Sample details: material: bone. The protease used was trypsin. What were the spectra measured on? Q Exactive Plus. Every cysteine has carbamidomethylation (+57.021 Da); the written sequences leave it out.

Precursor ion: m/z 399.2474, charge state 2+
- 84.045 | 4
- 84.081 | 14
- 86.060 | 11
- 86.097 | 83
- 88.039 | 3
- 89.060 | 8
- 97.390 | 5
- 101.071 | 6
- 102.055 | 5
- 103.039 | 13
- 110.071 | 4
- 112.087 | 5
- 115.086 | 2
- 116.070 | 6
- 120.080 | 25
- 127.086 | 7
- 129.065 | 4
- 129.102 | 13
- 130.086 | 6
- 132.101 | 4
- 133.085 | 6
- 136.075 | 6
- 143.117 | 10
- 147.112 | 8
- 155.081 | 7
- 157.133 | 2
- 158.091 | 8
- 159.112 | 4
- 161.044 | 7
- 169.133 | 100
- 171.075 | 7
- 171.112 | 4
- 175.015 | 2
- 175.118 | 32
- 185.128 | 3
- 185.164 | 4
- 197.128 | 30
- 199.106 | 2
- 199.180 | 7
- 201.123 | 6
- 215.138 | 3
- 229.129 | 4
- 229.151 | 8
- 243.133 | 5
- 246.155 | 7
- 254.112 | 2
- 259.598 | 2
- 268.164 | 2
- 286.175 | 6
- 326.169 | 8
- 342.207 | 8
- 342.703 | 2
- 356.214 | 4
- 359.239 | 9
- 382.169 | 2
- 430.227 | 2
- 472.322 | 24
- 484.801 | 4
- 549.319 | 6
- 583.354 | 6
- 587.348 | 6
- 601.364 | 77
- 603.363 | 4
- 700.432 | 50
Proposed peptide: PVELLAR [very strong]
Calculated monoisotopic mass: 796.4807 Da; Precursor error: -0.6 ppm; Bond coverage: 6 of 6; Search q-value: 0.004; Neutral mass: 796.480 Da
Peak assignments:
- 84.045 | 4 "imm(E-H2O)"
- 84.081 | 14 "unassigned"
- 86.060 | 11 "unassigned"
- 86.097 | 83 "imm(L/I)"
- 88.039 | 3 "unassigned"
- 89.060 | 8 "unassigned"
- 97.390 | 5 "unassigned"
- 101.071 | 6 "unassigned"
- 102.055 | 5 "imm(E)"
- 103.039 | 13 "unassigned"
- 110.071 | 4 "unassigned"
- 112.087 | 5 "imm(R-NH3)"
- 115.086 | 2 "unassigned"
- 116.070 | 6 "unassigned"
- 120.080 | 25 "unassigned"
- 127.086 | 7 "unassigned"
- 129.065 | 4 "unassigned"
- 129.102 | 13 "unassigned"
- 130.086 | 6 "unassigned"
- 132.101 | 4 "unassigned"
- 133.085 | 6 "unassigned"
- 136.075 | 6 "unassigned"
- 143.117 | 10 "unassigned"
- 147.112 | 8 "unassigned"
- 155.081 | 7 "unassigned"
- 157.133 | 2 "internal LA-CO"
- 158.091 | 8 "y1-NH3"
- 159.112 | 4 "unassigned"
- 161.044 | 7 "unassigned"
- 169.133 | 100 "a2"
- 171.075 | 7 "unassigned"
- 171.112 | 4 "unassigned"
- 175.015 | 2 "unassigned"
- 175.118 | 32 "y1"
- 185.128 | 3 "internal LA"
- 185.164 | 4 "unassigned"
- 197.128 | 30 "b2"
- 199.106 | 2 "unassigned"
- 199.180 | 7 "unassigned"
- 201.123 | 6 "unassigned"
- 215.138 | 3 "internal EL-CO"
- 229.129 | 4 "y2-NH3"
- 229.151 | 8 "unassigned"
- 243.133 | 5 "internal EL"
- 246.155 | 7 "y2"
- 254.112 | 2 "unassigned"
- 259.598 | 2 "unassigned"
- 268.164 | 2 "unassigned"
- 286.175 | 6 "unassigned"
- 326.169 | 8 "b3"
- 342.207 | 8 "unassigned"
- 342.703 | 2 "unassigned"
- 356.214 | 4 "internal ELL"
- 359.239 | 9 "y3"
- 382.169 | 2 "unassigned"
- 430.227 | 2 "unassigned"
- 472.322 | 24 "y4"
- 484.801 | 4 "unassigned"
- 549.319 | 6 "unassigned"
- 583.354 | 6 "y5-H2O"
- 587.348 | 6 "unassigned"
- 601.364 | 77 "y5"
- 603.363 | 4 "unassigned"
- 700.432 | 50 "y6"